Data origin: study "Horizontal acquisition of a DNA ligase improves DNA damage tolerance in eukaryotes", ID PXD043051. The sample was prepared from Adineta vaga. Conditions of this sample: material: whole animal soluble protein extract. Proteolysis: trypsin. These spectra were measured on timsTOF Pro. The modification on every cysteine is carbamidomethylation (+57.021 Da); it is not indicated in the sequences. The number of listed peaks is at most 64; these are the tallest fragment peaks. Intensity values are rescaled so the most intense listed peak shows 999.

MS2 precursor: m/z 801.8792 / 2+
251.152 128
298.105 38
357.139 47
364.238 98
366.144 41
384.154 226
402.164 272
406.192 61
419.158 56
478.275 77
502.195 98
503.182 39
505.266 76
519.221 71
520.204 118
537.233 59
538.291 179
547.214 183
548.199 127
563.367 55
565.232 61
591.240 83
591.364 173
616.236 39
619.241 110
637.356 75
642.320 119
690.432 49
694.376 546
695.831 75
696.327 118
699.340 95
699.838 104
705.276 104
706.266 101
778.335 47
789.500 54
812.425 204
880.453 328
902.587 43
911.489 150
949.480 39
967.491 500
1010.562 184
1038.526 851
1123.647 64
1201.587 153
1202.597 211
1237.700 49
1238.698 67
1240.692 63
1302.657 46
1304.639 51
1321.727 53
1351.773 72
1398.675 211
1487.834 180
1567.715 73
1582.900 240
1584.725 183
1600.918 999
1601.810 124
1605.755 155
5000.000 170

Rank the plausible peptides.
DANTYASWGVDYLK, probability 99%

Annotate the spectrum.
384.154	b4-18
402.164	b4
537.233	a5
538.291	y4
547.214	b5-18
548.199	b5-17
565.232	b5
619.241	b6-17
637.356	y5
694.376	y6
699.838	y12-18^2+
705.276	b7-18
706.266	b7-17
880.453	y7
949.480	y8-18
967.491	y8
1038.526	y9
1201.587	y10
1202.597	y10 isotope
1302.657	y11
1398.675	y12-18

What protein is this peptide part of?
Alpha-galactosidase (XAT740_LOCUS8812, A0A814ARL5, Adineta ricciae), residues 131 to 144; the same sequence is also encoded elsewhere (other genes: 9).

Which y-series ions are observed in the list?
y4, y5, y6, y7, y8, y9, y10 and y11.

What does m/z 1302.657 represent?
The signal at m/z 1302.657 corresponds to y11, namely the last 11 residues (TYASWGVDYLK), charge 1+.